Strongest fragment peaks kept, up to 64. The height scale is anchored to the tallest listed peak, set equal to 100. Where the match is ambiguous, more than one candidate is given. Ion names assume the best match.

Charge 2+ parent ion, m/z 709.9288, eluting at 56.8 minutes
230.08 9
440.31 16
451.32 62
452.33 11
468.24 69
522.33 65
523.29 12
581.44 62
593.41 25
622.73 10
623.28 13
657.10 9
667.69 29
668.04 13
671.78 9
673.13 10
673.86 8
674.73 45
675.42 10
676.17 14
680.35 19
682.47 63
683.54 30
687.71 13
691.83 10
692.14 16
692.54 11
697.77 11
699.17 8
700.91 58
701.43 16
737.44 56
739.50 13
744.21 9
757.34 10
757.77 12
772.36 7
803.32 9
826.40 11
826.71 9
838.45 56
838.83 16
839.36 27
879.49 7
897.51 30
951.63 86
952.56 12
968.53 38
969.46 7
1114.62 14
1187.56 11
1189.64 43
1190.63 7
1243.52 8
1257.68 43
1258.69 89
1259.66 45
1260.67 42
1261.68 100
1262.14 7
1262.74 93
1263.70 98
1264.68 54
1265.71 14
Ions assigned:
451.32 → y1+
522.33 → y2+
593.41 → y3+
680.35 → y4+
737.44 → y5+
838.45 → y6+
951.63 → y7+
468.24 → b1+
581.44 → b2+
682.47 → b3+
739.50 → b4+
826.40 → b5+
897.51 → b6+
968.53 → b7+
879.49 → b6-H2O+
440.31 → a1+
700.91 → precursor-H2O++
452.33 → y1+ isotope
523.29 → y2+ isotope
683.54 → b3+ isotope
952.56 → y7+ isotope
969.46 → b7+ isotope
Hits:
1. [TMTpro]-YLTGSAAK[TMTpro] [near certain]
PTMs: a TMTpro tag on the N-terminus and a TMTpro tag on K8 | Chemical formula: C52[13C]14H109N11[15N]4O18 | Theoretical neutral mass: 1417.8426 Da | Explained intensity: 44% | Cleavages seen: 7 of 7 | Species: Streptomyces formicae | Observed mass: 1417.843 Da | Order not shown by the fragments: none

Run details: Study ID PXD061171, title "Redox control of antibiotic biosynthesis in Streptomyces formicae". Material from Streptomyces formicae was analysed. Sample conditions: material: whole-cell biomass; medium: SFM agar; time: 5 days growth. Proteins were proteolysed with trypsin. The fragmentation method was CID, and the measurements were made on Orbitrap Eclipse. Fragment tolerance: 0.5 m/z.